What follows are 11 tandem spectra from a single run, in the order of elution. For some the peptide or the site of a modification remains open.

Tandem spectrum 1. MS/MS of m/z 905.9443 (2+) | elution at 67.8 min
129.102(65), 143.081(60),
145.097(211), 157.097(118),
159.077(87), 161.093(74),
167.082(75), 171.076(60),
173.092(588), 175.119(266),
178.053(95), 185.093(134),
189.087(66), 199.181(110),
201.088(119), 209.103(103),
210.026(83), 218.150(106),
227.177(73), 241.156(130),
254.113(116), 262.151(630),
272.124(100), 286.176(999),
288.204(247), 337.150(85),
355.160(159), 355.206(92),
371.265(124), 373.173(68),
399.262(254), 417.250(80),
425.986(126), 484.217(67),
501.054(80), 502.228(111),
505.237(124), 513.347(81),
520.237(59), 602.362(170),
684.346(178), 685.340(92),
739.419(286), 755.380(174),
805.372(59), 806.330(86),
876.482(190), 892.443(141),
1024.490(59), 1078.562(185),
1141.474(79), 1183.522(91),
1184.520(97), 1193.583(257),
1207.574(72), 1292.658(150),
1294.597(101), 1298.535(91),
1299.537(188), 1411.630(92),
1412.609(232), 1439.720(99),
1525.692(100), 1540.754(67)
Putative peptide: TALILDC[Carbamidomethyl]MHAGGNTHAK as its M+1 isotope
Confidence in the match: almost certain
Lower-ranked matches: n/a
Marked peaks: {"y1-H2O": 129.102, "a2": 145.097, "b2": 173.092, "y2": 218.150, "b3": 286.176, "y3": 355.206, "a4": 371.265, "b4": 399.262, "y7": 684.346, "y8": 755.380, "y9": 892.443, "y11": 1183.522, "y11 isotope": 1184.520, "y12": 1298.535, "y12 isotope": 1299.537, "y13": 1411.630}

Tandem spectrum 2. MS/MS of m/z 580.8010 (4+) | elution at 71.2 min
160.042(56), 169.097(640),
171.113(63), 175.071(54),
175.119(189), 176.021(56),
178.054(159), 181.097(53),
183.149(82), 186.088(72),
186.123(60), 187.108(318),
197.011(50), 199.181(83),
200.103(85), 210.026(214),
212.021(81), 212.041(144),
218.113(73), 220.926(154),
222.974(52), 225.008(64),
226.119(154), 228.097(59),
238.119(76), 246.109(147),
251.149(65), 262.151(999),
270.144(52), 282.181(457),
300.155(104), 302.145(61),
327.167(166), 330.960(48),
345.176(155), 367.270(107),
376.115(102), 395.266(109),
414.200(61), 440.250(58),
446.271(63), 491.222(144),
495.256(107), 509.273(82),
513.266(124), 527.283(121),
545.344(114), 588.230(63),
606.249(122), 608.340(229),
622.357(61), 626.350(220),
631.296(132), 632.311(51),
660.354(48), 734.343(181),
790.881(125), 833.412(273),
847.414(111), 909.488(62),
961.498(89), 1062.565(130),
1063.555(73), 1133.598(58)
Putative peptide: VSGTPALLSSSDAATKVKDNDSR as its M+1 isotope
Confidence in the match: almost certain
Lower-ranked matches: n/a
Marked peaks: {"b2-H2O": 169.097, "internal-SS": 175.071, "y1": 175.119, "b2": 187.108, "b3-H2O": 226.119, "internal-SGT-H2O": 228.097, "internal-SGT": 246.109, "y2": 262.151, "internal-TPA": 270.144, "internal-PAL": 282.181, "b4-H2O": 327.167, "b4": 345.176, "internal-PALL": 395.266, "y4": 491.222, "b6-H2O": 495.256, "b6": 513.266, "y5-H2O": 588.230, "y5": 606.249, "b7-H2O": 608.340, "b7": 626.350, "y6": 734.343, "y15++": 790.881, "y7": 833.412, "y16++": 847.414, "y8": 961.498, "y9": 1062.565, "y10": 1133.598}

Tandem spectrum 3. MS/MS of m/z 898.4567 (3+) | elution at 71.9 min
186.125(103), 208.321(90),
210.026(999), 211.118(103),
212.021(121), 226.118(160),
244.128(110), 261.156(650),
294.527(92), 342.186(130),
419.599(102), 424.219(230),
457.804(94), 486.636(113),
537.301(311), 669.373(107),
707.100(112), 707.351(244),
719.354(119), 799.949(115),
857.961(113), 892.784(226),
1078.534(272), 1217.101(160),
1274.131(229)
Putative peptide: ARNPQHTLRGEHSPLTSTGDLYNK as its M+1 isotope
Confidence in the match: about even
Lower-ranked matches: n/a
Marked peaks: {"b2-NH3": 211.118, "y2-NH3": 244.128, "y2": 261.156, "b3": 342.186, "y3": 424.219, "y4": 537.301, "b20++": 1078.534}

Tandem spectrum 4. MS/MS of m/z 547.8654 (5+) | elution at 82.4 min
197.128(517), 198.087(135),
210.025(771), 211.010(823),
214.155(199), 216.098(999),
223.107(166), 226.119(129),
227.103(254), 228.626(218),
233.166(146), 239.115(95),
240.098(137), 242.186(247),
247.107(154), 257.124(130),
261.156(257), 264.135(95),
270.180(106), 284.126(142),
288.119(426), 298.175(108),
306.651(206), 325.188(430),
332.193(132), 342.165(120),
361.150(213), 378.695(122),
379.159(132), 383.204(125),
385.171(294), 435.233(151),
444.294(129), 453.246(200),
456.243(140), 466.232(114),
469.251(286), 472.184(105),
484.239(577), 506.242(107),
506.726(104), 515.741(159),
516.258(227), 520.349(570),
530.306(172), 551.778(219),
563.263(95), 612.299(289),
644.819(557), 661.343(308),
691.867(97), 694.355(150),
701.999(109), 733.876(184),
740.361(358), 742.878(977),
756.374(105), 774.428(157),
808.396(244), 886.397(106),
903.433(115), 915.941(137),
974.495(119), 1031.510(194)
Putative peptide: TGEPVQQYSQMPVWAGPHRDHANK as its M+2 isotope
Confidence in the match: almost certain
Lower-ranked matches: n/a
Marked peaks: {"internal-AGP": 226.119, "y2": 261.156, "y5-NH3++": 284.126, "b3": 288.119, "internal-PVQ": 325.188, "y3": 332.193, "internal-QYS-H2O": 361.150, "internal-QYS": 379.159, "b4": 385.171, "internal-PVQQ": 453.246, "a5": 456.243, "b5-H2O": 466.232, "y4": 469.251, "b5": 484.239, "y9++": 516.258, "y10++": 551.778, "b6": 612.299, "y11++": 644.819, "y12++": 694.355, "y13-H2O++": 733.876, "b7": 740.361, "y13++": 742.878, "y14++": 808.396, "b8-NH3": 886.397, "y16++": 915.941, "y8": 974.495, "y9": 1031.510}

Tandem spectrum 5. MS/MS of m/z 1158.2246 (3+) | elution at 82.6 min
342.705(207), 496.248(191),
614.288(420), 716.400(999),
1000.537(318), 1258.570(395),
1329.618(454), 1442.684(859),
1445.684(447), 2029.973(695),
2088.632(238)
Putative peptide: ANGDGKATGASADAAALPSESLAGSGEDNGLPNTEKK as its M+1 isotope
Confidence in the match: about even
Lower-ranked matches: n/a
Marked peaks: {"b7": 614.288, "y6": 716.400, "y9": 1000.537, "b15": 1258.570, "b16": 1329.618, "b17": 1442.684, "y14": 1445.684, "y20": 2029.973}

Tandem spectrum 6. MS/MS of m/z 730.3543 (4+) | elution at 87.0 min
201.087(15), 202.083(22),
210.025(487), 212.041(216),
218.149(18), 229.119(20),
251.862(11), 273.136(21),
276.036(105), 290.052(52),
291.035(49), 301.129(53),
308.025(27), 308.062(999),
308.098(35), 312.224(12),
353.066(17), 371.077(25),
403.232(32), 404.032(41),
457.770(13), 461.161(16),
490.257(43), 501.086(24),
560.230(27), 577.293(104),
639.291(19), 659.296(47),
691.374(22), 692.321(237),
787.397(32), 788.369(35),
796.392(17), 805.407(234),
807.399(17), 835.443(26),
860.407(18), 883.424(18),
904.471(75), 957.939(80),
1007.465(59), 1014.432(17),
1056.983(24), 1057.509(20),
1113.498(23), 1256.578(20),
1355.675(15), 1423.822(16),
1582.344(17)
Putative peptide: HYC[Carbamidomethyl]VVKNPC[Carbamidomethyl]VRDEAGEVVLDSSGQAK as its M+1 isotope
Confidence in the match: almost certain
Lower-ranked matches: n/a
Marked peaks: {"y2": 218.149, "a2": 273.136, "b2": 301.129, "y4": 403.232, "b3": 461.161, "y5": 490.257, "b4": 560.230, "y6": 577.293, "b5": 659.296, "y7": 692.321, "b6": 787.397, "y8-NH3": 788.369, "y8": 805.407, "b7-H2O": 883.424, "y9": 904.471, "b16++": 957.939, "b17++": 1007.465, "y20-NH3++": 1057.509}

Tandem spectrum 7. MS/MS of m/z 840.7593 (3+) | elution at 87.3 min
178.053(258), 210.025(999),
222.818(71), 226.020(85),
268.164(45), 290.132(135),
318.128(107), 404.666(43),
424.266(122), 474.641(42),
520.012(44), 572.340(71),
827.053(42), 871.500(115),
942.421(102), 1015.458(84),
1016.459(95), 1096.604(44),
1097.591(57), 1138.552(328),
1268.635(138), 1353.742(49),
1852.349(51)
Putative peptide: RAPVPDGYQLNGIPVADEGSAQHK as its M+1 isotope
Confidence in the match: about even
Lower-ranked matches: n/a
Marked peaks: {"internal-APV": 268.164, "b4": 424.266, "y9": 942.421, "b10": 1097.591, "y11": 1138.552, "b12": 1268.635}

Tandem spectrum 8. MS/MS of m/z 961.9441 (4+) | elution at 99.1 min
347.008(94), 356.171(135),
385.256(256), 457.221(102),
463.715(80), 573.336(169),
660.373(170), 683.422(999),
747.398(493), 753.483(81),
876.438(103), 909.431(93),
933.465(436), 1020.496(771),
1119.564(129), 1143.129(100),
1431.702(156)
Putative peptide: FAHTVEEASVAPHLRGWSSSDGDDGDVSGESSSTPLR as its M+2 isotope
Confidence in the match: highly likely
Lower-ranked matches: n/a
Marked peaks: {"b3": 356.171, "y3": 385.256, "b4": 457.221, "y5": 573.336, "y6": 660.373, "y7": 747.398, "y8": 876.438, "y9": 933.465, "y10": 1020.496, "y11": 1119.564}

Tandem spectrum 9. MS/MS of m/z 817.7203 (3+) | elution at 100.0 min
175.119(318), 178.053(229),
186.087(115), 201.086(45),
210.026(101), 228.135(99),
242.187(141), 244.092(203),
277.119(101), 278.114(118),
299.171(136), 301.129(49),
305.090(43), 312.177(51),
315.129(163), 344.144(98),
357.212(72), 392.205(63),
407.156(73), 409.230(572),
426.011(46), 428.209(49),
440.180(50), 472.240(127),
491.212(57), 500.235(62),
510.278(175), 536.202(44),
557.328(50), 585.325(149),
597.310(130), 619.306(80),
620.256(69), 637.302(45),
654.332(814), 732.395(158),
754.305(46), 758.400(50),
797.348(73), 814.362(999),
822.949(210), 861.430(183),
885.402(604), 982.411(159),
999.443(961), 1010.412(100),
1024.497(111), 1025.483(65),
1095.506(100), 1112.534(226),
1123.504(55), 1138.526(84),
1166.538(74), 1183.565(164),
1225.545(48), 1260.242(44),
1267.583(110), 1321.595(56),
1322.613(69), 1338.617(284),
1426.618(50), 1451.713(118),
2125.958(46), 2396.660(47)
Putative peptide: LKDDLFEYNEALNAC[Carbamidomethyl]GSTPHR as its M+1 isotope
Confidence in the match: almost certain
Lower-ranked matches: n/a
Marked peaks: {"y1": 175.119, "internal-NA": 186.087, "internal-EA": 201.086, "internal-LN": 228.135, "b2": 242.187, "internal-NE": 244.092, "internal-FE": 277.119, "internal-YN": 278.114, "internal-ALN": 299.171, "internal-C[Carbamidomethyl]GS": 305.090, "y2": 312.177, "internal-NEA": 315.129, "internal-DDL": 344.144, "b3": 357.212, "y3-NH3": 392.205, "internal-EYN": 407.156, "y3": 409.230, "internal-FEY": 440.180, "b4": 472.240, "internal-DDLF": 491.212, "y4": 510.278, "internal-EYNE": 536.202, "a5": 557.328, "b5": 585.325, "y5": 597.310, "y6-NH3": 637.302, "y6": 654.332, "b6": 732.395, "y7": 814.362, "b7": 861.430, "y8": 885.402, "y9-NH3": 982.411, "y9": 999.443, "b8": 1024.497, "y10-NH3": 1095.506, "y10": 1112.534, "y11-NH3": 1166.538, "y11": 1183.565, "b10": 1267.583, "b11-NH3": 1321.595, "b11": 1338.617, "b12": 1451.713}

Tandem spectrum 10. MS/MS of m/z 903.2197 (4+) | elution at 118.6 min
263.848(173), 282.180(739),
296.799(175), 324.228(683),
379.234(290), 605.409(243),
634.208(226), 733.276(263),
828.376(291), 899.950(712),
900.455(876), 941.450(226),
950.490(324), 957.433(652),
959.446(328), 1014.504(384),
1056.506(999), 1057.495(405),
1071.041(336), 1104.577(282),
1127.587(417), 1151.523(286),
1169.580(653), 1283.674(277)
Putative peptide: LSVPLLSEC[Carbamidomethyl]AGEVLIQTPPAHHEVRSPAGASTER as its M+1 isotope
Confidence in the match: about even
Lower-ranked matches: n/a
Marked peaks: {"b3-H2O": 282.180, "internal-PLL": 324.228, "b4-H2O": 379.234, "b6-H2O": 605.409, "y17++": 899.950, "y17++ isotope": 900.455, "y18++": 950.490, "y19++": 1014.504, "y20++": 1071.041, "b11": 1127.587}

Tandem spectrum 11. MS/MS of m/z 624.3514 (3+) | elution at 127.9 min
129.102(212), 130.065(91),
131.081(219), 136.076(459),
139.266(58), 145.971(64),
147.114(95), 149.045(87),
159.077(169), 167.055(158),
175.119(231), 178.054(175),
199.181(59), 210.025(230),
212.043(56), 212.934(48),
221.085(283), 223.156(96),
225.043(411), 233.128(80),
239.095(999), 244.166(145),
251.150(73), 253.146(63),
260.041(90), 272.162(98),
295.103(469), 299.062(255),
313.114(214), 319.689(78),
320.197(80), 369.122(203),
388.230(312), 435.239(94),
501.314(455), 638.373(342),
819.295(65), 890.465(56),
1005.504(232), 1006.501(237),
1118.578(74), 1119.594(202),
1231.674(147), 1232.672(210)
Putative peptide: SALLYRADDLLHIVNR as its M+2 isotope
Confidence in the match: almost certain
Lower-ranked matches: n/a
Marked peaks: {"a2": 131.081, "imm Y": 136.076, "b2": 159.077, "y1": 175.119, "a3": 244.166, "b3": 272.162, "y5++": 319.689, "y3": 388.230, "y4": 501.314, "y5": 638.373, "b8": 890.465, "b9": 1005.504, "b9 isotope": 1006.501, "b10": 1118.578, "b11": 1231.674, "b11 isotope": 1232.672}

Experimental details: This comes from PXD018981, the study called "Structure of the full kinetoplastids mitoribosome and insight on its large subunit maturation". The study's record names Leishmania tarentolae and Trypanosoma cruzi cruzi. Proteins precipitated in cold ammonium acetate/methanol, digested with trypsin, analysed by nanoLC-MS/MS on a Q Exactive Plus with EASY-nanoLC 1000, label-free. Digestion protease: trypsin. Fragmentation was carried out by HCD.